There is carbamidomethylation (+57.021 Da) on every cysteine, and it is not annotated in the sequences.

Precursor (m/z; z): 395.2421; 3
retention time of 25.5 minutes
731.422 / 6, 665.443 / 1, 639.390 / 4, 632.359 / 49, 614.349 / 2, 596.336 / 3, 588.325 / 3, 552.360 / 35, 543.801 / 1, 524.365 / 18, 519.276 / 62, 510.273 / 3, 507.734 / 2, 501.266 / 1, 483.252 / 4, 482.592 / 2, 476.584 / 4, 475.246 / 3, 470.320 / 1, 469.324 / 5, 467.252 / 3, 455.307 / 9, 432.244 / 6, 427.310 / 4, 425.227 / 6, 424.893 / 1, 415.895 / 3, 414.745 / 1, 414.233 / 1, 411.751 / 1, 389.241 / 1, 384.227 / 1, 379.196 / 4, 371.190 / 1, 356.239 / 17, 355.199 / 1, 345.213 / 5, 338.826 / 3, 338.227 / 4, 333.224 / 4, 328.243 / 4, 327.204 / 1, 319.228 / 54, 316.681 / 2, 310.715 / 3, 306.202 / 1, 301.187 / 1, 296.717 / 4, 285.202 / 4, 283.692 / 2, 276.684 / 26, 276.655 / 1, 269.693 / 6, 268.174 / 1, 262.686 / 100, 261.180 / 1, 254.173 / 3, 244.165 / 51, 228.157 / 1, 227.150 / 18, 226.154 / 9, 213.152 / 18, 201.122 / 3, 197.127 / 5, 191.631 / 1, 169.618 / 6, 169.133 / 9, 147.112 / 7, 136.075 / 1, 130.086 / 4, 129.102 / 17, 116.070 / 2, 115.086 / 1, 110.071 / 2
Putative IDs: {"RKAPVISSTPK": "99%"}
Calculated monoisotopic mass: 1182.7085 Da
Mass error: -3.4 ppm
Bonds covered: 9 of 10
Source protein: ATPase MORC2 (MORC2, Q9Y6X9)
Location: 642-652
Taxon: Homo sapiens
Peak assignments: {"y1-H2O": 129.102, "y1-NH3": 130.086, "y1": 147.112, "int(PV-CO)": 169.133, "b3-H2O++": 169.618, "int(PV)": 197.127, "int(IS)": 201.122, "y2-H2O": 226.154, "b4++": 227.150, "y2": 244.165, "b2-NH3": 268.174, "b5++": 276.684, "b2": 285.202, "y6++": 316.681, "y3-H2O": 327.204, "a3": 328.243, "b6++": 333.224, "b3-H2O": 338.227, "y3": 345.213, "b3": 356.239, "p-H2O+++": 389.241, "y4-H2O": 414.233, "y8++": 414.745, "y4": 432.244, "y5-H2O": 501.266, "y5": 519.276, "a5": 524.365, "b5": 552.360, "y6-H2O": 614.349, "y6": 632.359, "b6": 665.443, "y7": 731.422}

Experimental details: Taxon: Homo sapiens. For these spectra the fragmentation method was HCD.